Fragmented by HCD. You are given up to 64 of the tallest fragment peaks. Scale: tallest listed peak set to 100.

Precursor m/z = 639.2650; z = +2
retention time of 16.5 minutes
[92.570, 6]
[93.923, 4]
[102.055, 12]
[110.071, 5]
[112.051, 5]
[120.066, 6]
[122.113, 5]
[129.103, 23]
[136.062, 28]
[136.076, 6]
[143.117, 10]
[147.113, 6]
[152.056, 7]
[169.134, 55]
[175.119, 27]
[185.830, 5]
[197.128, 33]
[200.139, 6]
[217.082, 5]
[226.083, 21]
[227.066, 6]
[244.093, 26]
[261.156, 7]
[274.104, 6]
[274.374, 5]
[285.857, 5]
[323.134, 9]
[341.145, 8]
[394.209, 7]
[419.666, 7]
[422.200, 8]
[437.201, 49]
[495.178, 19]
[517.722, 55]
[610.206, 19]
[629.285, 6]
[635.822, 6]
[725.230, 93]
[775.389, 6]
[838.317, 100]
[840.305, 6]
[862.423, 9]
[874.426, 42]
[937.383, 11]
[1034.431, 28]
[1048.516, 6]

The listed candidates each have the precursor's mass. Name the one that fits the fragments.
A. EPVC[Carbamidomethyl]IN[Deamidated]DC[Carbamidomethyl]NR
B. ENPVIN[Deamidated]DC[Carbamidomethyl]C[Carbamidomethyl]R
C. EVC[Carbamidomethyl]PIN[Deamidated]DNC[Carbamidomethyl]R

Answer: B

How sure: 0.99
Peak assignments: 175.119 = y1 | 495.178 = y3 | 610.206 = y4 | 725.230 = y5 | 838.317 = y6 | 419.666 = y6++ | 937.383 = y7 | 1034.431 = y8 | 517.722 = y8++ | 244.093 = b2 | 341.145 = b3 | 226.083 = b2-H2O | 227.066 = b2-NH3 | 323.134 = b3-H2O | 422.200 = b4-H2O | 102.055 = a1 | 169.134 = internal-PV-CO | 197.128 = internal-PV